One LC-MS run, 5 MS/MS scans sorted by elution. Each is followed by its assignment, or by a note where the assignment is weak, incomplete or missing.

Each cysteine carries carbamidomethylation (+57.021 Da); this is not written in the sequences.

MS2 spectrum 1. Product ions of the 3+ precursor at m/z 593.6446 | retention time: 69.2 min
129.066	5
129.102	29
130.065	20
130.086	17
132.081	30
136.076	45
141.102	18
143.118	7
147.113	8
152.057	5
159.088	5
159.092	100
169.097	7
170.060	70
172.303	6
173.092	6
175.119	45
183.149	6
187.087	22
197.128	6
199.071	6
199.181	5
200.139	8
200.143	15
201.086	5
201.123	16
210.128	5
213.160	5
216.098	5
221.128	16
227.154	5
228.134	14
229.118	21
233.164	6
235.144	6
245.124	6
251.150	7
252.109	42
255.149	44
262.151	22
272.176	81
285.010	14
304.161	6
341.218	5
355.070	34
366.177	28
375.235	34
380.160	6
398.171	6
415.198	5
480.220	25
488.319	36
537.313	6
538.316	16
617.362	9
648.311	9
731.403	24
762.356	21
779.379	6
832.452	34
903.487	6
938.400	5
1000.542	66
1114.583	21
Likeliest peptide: WIDIHNPATNE[Methyl]VISR (outside chance)
Assignments: 175.119 [y1+], 262.151 [y2+], 375.235 [y3+], 617.362 [y5+], 731.403 [y6+], 832.452 [y7+], 903.487 [y8+], 1000.542 [y9+], 1114.583 [y10+], 415.198 [b3+], 779.379 [b6+], 245.124 [y2-NH3+], 762.356 [b6-NH3+], 272.176 [a2+], 366.177 [int DIH], 480.220 [int DIHN], 159.092 [imm(W)]

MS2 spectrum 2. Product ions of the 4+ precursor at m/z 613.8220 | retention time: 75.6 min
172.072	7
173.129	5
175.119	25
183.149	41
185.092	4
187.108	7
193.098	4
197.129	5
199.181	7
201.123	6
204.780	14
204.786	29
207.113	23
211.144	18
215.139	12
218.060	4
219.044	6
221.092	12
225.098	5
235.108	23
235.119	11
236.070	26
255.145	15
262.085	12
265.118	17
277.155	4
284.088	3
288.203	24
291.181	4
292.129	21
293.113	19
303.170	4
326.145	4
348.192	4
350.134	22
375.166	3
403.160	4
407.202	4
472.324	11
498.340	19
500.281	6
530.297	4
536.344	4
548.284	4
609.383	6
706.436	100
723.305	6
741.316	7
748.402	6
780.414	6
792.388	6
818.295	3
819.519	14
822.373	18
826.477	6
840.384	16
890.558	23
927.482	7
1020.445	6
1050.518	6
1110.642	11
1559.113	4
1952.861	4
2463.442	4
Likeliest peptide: SGDGVSHTVPIYEGYALPHAILR (uncertain) or SGDGVSHTVPIYEGYALPHAIIR (uncertain)
The I/L forms fit the peaks equally well.
Assignments, assuming the first: 175.119 [y1+], 288.203 [y2+], 472.324 [y4+], 609.383 [y5+], 706.436 [y6+], 819.519 [y7+], 890.558 [y8+], 1110.642 [y10+], 741.316 [b8+], 840.384 [b9+], 1050.518 [b11+], 723.305 [b8-H2O+], 822.373 [b9-H2O+], 292.129 [int GYA], 326.145 [int SHT], 348.192 [int YAL], 350.134 [int YEG]

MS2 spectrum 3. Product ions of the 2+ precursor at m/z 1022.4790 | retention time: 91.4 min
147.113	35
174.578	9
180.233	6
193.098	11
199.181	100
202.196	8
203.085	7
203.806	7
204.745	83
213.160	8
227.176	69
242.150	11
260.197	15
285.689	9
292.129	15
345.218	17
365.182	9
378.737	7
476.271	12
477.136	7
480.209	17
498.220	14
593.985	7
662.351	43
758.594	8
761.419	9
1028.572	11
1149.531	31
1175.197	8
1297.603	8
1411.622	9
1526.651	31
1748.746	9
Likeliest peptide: LLAGYDDFNCNVWDTLK (secure)
Calculated mass: 2042.9408 Da
Intensity explained: 58%
Termini: one end was not made by the enzyme
Assignments: 147.113 [y1+], 260.197 [y2+], 476.271 [y4+], 662.351 [y5+], 761.419 [y6+], 1149.531 [y9+], 1411.622 [y11+], 1526.651 [y12+], 227.176 [b2+], 199.181 [a2+], 242.150 [int LAG], 292.129 [int AGY]

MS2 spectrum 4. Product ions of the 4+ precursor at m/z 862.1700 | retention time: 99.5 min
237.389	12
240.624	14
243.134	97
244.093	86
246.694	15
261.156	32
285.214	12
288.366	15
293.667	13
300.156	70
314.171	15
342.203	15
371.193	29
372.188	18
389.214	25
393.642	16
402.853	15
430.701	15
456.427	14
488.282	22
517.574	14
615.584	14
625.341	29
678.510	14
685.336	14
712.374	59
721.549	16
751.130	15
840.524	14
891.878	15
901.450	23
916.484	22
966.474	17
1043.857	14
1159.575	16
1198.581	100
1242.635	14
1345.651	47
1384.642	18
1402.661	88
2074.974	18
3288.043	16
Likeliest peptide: ALDALREFNEDGALEVLDQ[Deamidated]FGNSDLSHVQNK (favoured) or ALDALREFNEDGALEVLDQFGNSDLSHVQNK selected as M+1 (outside chance)
Deamidation and a 13C precursor both add about 1 Da.
Assignments, assuming the first: 261.156 [y2+], 389.214 [y3+], 488.282 [y4+], 625.341 [y5+], 712.374 [y6+], 1198.581 [y11+], 1345.651 [y12+], 300.156 [b3+], 371.193 [b4+], 916.484 [b8+], 1159.575 [b10+], 1402.661 [b13+], 372.188 [y3-NH3+], 1384.642 [b13-H2O+], 243.134 [int LE], 244.093 [int NE], 314.171 [int ALE], 342.203 [int LEV]

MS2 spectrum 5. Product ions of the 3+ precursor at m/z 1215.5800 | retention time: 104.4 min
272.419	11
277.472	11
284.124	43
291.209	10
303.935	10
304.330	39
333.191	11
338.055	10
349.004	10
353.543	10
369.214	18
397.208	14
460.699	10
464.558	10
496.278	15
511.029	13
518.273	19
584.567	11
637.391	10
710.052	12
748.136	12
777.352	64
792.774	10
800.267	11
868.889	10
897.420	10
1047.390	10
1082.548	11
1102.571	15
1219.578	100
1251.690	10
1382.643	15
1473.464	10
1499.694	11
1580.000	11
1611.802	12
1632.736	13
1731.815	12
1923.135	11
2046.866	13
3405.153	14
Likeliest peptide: YVSMGVLSDGSSYGIPEGIVYSYPMTIGSDGQWK selected as M+1 (uncertain)
Assignments: 333.191 [y2+], 518.273 [y4+], 777.352 [y7+], 1219.578 [y11+], 1382.643 [y12+], 1632.736 [y14+], 1731.815 [y15+], 284.124 [int PEG], 397.208 [int GIPE], 496.278 [int PEGIV]

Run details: Digestion: trypsin. Instrument: Q Exactive.